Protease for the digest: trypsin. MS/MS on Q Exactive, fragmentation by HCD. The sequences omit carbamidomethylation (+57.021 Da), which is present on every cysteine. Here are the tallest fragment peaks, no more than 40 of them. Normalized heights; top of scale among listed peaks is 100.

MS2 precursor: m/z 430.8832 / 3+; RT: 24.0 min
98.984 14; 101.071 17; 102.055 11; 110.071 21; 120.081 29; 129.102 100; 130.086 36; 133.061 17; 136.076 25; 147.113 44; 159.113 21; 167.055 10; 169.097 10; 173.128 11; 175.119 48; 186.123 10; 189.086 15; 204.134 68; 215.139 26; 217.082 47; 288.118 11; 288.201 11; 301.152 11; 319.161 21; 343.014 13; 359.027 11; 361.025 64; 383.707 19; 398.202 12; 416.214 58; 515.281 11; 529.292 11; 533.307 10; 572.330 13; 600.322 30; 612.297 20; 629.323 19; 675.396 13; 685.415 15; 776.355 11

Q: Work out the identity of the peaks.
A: 129.102 y1-H2O; 130.086 y1-NH3; 147.113 y1; 169.097 b2-NH3; 186.123 b2; 204.134 y2; 301.152 b3; 319.161 y3; 398.202 y4-H2O; 416.214 y4; 515.281 b5; 612.297 b6-NH3; 629.323 b6; 776.355 b7

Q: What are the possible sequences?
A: KGDLTNM[Oxidation]VPDGK (confident)

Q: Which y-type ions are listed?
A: y1, y2, y3 and y4.

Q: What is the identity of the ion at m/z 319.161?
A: m/z 319.161 is assigned as y3, that is, the last 3 residues (DGK), charge 1+.